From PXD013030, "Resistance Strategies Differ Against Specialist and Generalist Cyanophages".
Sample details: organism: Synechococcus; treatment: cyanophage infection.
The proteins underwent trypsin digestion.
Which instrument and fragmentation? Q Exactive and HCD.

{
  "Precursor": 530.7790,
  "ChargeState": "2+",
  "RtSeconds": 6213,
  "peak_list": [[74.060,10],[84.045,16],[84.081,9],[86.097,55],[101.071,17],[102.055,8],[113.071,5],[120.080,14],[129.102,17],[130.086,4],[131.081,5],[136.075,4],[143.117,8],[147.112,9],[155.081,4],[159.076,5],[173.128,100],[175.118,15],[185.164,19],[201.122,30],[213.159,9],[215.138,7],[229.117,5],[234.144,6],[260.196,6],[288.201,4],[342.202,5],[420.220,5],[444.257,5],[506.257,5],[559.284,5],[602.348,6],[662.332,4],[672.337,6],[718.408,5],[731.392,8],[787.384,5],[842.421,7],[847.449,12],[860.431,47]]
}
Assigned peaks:
  147.112 y1 +K
  260.196 y2 +L
  602.348 y5 +IND
  731.392 y6 +E
  860.431 y7 +E
  201.122 b2 +TV
  129.102 y1-H2O
  130.086 y1-NH3
  842.421 y7-H2O
  74.060 a1
  173.128 a2
  229.117 internal-VE
  84.045 immonium E-H2O
  84.081 immonium K-NH3
  86.097 immonium L/I
  102.055 immonium E
Top candidate: TVEEINDLK
Estimated confidence: 99%
Alternatives: none
Precursor mass error: -1.3 ppm
Share of listed intensity explained: 65%
Bond coverage: 5 of 8
Order taken from the database: T1-V2, I5-D7